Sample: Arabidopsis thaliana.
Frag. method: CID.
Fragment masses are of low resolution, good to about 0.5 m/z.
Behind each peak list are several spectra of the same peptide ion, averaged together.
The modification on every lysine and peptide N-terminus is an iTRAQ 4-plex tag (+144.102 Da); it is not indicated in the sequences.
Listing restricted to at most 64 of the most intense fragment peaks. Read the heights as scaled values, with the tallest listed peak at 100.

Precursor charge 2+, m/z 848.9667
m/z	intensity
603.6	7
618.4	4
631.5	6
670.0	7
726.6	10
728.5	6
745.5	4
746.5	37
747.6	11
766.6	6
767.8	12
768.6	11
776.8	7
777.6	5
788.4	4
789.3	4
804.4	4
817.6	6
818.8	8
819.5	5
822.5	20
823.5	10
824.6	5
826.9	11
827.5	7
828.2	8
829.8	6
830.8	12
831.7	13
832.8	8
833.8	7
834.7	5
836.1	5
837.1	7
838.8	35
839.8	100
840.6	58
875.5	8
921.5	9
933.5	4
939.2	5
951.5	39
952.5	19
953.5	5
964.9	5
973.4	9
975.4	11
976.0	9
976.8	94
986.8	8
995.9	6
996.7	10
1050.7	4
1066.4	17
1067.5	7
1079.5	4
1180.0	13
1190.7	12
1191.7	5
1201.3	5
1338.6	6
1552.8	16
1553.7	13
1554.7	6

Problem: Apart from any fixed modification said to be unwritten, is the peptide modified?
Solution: Modifications to report: none.

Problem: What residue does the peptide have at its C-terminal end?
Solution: Arginine, written R.

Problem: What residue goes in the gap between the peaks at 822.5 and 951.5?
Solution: The gap comes to 129.0. The residue that fits is glutamate (E), residue mass 129.0.

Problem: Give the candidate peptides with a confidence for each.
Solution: TIKDEGFGSLWR
ID confidence: 99%
Other possibilities: none

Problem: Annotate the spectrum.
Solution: 618.4 [y5], 822.5 [y7 +GF], 951.5 [y8 +E], 1066.4 [y9 +D], 1338.6 [y10 +K], 670.0 [y10++], 726.6 [y11++ +I], 631.5 [b3 +TIK], 746.5 [b4 +D], 875.5 [b5 +E], 1079.5 [b7 +GF], 804.4 [y7-H2O], 933.5 [y8-H2O], 728.5 [b4-H2O], 839.8 [precursor-H2O++], 747.6 [b4 isotope], 823.5 [y7 isotope], 952.5 [y8 isotope], 1067.5 [y9 isotope]

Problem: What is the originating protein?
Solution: ADP,ATP carrier protein 1, mitochondrial (AAC1, P31167), residues 134 to 145.